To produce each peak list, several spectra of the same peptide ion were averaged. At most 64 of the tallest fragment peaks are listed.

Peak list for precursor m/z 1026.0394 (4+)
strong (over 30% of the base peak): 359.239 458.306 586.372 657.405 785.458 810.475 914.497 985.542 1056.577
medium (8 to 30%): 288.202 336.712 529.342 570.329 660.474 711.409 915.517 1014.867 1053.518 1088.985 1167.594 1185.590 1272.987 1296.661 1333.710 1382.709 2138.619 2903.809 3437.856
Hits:
1. IAAN(+0.98)GGLIVSC(+57.02)QPVPDSPLDKPEIVAAM(+15.99)ALAAEQAGAVAIR (good)
Mods: deamidation on N4, carbamidomethylation on C11 and oxidation on M28
Calculated mass: 4100.1286 Da
Explained intensity: 77%
Bonds covered: 13 of 40
Organism: Escherichia coli
Residues whose order the peaks leave open: I1-I8, S10-Q12, P13-L30, I40-R41
Fragment assignments: [(586.37, "y6"), (985.54, "y10"), (914.50, "y9"), (1056.58, "y11"), (657.41, "y7"), (785.46, "y8"), (359.24, "y3"), (810.48, "b9"), (458.31, "y4"), (711.41, "b8"), (1185.59, "b12"), (529.34, "y5"), (288.20, "y2"), (1167.59, "b12-H2O")]

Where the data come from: Species sampled: Escherichia coli. The method of fragmentation was HCD.